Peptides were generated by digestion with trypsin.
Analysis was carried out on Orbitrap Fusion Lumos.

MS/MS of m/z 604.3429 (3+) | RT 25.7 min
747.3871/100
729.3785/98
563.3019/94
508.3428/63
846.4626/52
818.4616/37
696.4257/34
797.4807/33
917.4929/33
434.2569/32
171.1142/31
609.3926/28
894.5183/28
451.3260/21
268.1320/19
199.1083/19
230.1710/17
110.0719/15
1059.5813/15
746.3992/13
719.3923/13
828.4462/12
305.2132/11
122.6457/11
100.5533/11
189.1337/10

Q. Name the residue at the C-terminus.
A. That is lysine (K).

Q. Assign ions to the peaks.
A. 171.1142 -> internal VA; 199.1083 -> internal PT; 305.2132 -> cleaved tag; 434.2569 -> b1; 451.3260 -> y1; 508.3428 -> y2; 563.3019 -> b2; 609.3926 -> y3; 696.4257 -> y4; 719.3923 -> a4; 729.3785 -> b4-H2O; 747.3871 -> b4; 797.4807 -> y5; 818.4616 -> a5; 828.4462 -> b5-H2O; 846.4626 -> b5; 894.5183 -> y6; 917.4929 -> b6

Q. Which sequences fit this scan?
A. [TMTpro]-EEPSVAPTSTGK[TMTpro] (confident, 99%)